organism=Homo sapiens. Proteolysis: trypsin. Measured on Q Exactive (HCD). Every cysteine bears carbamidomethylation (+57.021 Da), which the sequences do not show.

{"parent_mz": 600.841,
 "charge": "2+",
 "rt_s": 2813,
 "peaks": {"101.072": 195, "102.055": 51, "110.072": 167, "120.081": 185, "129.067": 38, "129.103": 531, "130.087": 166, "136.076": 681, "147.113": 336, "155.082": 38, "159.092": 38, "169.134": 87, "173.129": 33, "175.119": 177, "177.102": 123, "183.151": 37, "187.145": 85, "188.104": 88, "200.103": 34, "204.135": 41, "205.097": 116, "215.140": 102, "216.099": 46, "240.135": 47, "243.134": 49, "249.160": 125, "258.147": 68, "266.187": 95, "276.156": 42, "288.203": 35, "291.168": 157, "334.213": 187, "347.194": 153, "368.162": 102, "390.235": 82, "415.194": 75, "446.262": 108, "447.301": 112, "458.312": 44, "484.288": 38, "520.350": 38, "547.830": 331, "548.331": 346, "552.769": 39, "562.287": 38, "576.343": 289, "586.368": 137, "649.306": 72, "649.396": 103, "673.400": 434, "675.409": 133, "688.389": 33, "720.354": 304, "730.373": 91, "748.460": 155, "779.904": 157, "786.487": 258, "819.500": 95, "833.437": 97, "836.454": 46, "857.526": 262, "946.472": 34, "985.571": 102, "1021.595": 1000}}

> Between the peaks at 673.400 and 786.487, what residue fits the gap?
Between the peaks lies a gap of 113.087, matching leucine or isoleucine (L/I), for which the residue mass is 113.084.

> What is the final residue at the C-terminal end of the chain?
Residue: arginine (R).

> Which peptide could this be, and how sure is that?
1. NTQALSGAGILR, 99%

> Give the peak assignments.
[(101.07, "Q immonium"), (175.12, "y1"), (188.10, "a2"), (216.10, "b2"), (288.20, "y2"), (415.19, "b4"), (458.31, "y4"), (484.29, "y10-H2O²⁺"), (586.37, "y6"), (673.40, "y7"), (786.49, "y8"), (857.53, "y9"), (985.57, "y10")]

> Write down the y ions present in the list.
y1, y2, y4, y6, y7, y8, y9 and y10.

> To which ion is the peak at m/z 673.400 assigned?
The ion at m/z 673.400 is y7, corresponding to the last 7 residues (SGAGILR), charge 1+.